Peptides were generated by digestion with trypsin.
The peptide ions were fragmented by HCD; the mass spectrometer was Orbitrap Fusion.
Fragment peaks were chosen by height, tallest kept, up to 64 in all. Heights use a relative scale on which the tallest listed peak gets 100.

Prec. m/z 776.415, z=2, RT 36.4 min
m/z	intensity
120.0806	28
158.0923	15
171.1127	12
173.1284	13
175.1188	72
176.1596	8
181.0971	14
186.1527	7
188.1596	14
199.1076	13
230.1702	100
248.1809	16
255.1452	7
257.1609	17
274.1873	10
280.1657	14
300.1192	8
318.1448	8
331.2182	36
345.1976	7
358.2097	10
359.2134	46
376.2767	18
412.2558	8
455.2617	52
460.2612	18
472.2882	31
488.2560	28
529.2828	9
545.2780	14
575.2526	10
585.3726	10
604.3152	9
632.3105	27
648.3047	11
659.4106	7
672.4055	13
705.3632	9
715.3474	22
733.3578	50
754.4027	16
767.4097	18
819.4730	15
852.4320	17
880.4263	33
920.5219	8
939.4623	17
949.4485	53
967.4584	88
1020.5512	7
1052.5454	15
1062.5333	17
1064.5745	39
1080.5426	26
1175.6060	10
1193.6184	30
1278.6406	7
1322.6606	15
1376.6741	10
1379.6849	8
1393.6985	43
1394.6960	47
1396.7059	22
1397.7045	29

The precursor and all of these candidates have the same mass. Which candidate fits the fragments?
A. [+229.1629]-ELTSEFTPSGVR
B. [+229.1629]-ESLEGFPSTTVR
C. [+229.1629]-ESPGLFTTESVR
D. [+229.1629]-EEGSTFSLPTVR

Best fit: D

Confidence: firm, 99%
Peaks accounted for: 175.1188: y1 | 274.1873: y2 | 472.2882: y4 | 585.3726: y5 | 672.4055: y6 | 819.4730: y7 | 920.5219: y8 | 1064.5745: y10 | 1193.6184: y11 | 359.2134: b1 | 488.2560: b2 | 545.2780: b3 | 632.3105: b4 | 733.3578: b5 | 880.4263: b6 | 967.4584: b7 | 1080.5426: b8 | 1278.6406: b10 | 158.0923: y1-NH3 | 257.1609: y2-NH3 | 358.2097: y3-NH3 | 455.2617: y4-NH3 | 1175.6060: y11-H2O | 715.3474: b5-H2O | 949.4485: b7-H2O | 1062.5333: b8-H2O | 331.2182: a1 | 460.2612: a2 | 604.3152: a4 | 705.3632: a5 | 852.4320: a6 | 939.4623: a7 | 1052.5454: a8 | 767.4097: p-H2O^2 | 171.1127: int PT-CO | 181.0971: int PT-H2O | 199.1076: int PT | 120.0806: imm. F | 230.1702: intact tag